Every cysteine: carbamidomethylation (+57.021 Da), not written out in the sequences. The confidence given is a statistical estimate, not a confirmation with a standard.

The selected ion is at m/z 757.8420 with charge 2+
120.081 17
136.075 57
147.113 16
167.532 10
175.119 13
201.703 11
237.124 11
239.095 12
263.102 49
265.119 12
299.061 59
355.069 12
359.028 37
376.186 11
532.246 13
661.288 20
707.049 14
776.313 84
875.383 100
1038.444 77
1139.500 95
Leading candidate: FDITYVDENNER - 99%
Molecular formula: C65H95N17O25
Theoretical neutral mass: 1513.6685 Da
Matched intensity: 77%
Protein: Threonine--tRNA ligase (thrS, B9L5U7)
Neutral mass: 1513.669 Da
Residues whose order the peaks leave open: F1-D2, N9-E11
Peaks accounted for:
120.081  Imm-F
136.075  Imm-Y
175.119  y1+
237.124  int(TY-CO)
263.102  b2+
265.119  int(TY)
376.186  b3+
532.246  y4+
661.288  y5+
776.313  y6+
875.383  y7+
1038.444  y8+
1139.500  y9+

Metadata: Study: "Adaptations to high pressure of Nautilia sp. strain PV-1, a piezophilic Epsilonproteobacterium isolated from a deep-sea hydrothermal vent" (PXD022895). This one is from Nautilia sp. PV-1. Recorded for this sample: strain: PV-1; material: cells; genome: NZ_CP026530. Protein digestion was performed with trypsin. The spectra were recorded on Q Exactive HF.